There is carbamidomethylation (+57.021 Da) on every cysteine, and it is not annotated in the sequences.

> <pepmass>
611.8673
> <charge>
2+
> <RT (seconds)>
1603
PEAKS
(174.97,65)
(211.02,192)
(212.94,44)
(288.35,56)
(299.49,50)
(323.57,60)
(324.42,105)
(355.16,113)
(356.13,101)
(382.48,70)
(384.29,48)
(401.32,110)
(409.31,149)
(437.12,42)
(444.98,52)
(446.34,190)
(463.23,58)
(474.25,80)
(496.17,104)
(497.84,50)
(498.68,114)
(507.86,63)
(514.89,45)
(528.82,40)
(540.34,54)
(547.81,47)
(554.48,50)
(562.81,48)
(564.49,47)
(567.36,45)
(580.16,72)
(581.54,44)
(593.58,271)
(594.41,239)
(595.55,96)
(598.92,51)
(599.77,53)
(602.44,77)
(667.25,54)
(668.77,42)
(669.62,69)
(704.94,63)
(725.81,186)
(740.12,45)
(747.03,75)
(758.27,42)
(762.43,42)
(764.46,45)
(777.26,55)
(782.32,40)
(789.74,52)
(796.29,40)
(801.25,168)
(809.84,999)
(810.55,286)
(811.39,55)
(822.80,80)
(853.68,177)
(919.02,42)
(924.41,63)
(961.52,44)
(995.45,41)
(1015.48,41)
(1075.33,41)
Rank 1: NIAAGANPIILR (very high)
PTMs: none; Elemental formula: C54H95N17O15; Precursor mass error: +0.6 ppm; Intensity explained: 20%; Bonds covered: 5 of 11; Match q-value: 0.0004; Protein: Chaperonin GroEL (groL, A0A136WF42); Order not shown by the fragments: N1-A3, G5-A6, N7-I9, L11-R12
Explained peaks: 593.58: y5-H2O+, 725.81: y6+, 853.68: y8+, 409.31: b5-H2O+, 498.68: y10++ or b6+, 401.32: y3+, 822.80: b9+, 288.35: y2+, 299.49: b3+

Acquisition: Organisms in this study: Acetobacterium wieringae and Anaerotignum neopropionicum DSM 3847. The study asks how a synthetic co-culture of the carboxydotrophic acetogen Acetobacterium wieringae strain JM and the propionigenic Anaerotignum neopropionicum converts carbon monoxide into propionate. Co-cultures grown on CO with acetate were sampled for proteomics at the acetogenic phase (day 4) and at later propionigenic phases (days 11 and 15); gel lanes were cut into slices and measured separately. Conditions of this sample: strain: Acetobacterium wieringae strain JM + Anaerotignum neopropionicum DSM 3847; material: cell pellet; treatment: carbon monoxide with 20 mM acetate; medium: basal medium with 1 mM formate, 0.1 g/L yeast extract, 20 mM acetate, CO/N2/CO2 (50:30:20) headspace; time: day 4; extract: SDS lysate, in-gel trypsin digest; fraction: gel slice 2. Digestion enzyme: trypsin. Precursors were fragmented using CID; instrument: LTQ Orbitrap. Fragment masses are of low resolution, good to about 0.5 m/z.